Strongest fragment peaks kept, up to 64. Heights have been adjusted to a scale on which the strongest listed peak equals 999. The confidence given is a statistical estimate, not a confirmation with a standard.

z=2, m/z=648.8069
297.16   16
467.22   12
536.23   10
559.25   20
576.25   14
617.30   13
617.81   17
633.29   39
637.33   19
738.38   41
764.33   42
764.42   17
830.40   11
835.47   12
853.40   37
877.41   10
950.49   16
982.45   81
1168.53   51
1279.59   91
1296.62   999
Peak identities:
- y3 +YER, 467.22
- y5 +GL, 637.33
- y6 +T, 738.38
- y7 +D, 853.40
- y8 +E, 982.45
- y9 +W, 1168.53
- b4, 559.25
- b7 +TGL, 830.40
- y9-17^2, 576.25
- p, 1296.62
ID: KWEDTGLYER
ID confidence: 0.90
Modifications: none | Calculated mass: 1295.6146 Da | Share of listed intensity explained: 82% | Bond coverage: 6 of 9 | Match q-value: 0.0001 | Neutral mass: 1295.599 Da | Residues the ladder does not order: G6-L7, Y8-R10

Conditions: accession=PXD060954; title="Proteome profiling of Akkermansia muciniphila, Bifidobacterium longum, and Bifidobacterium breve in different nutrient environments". The sample derives from Akkermansia muciniphila ATCC BAA-835. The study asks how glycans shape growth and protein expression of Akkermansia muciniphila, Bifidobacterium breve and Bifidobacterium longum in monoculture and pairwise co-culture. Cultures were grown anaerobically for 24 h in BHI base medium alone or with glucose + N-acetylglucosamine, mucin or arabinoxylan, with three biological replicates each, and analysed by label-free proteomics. Conditions of this sample: strain: ATCC BAA-835; treatment: monoculture; medium: BHI base medium; material: cell pellet; time: 24 h. For digestion, trypsin was used. Recorded on timsTOF Pro.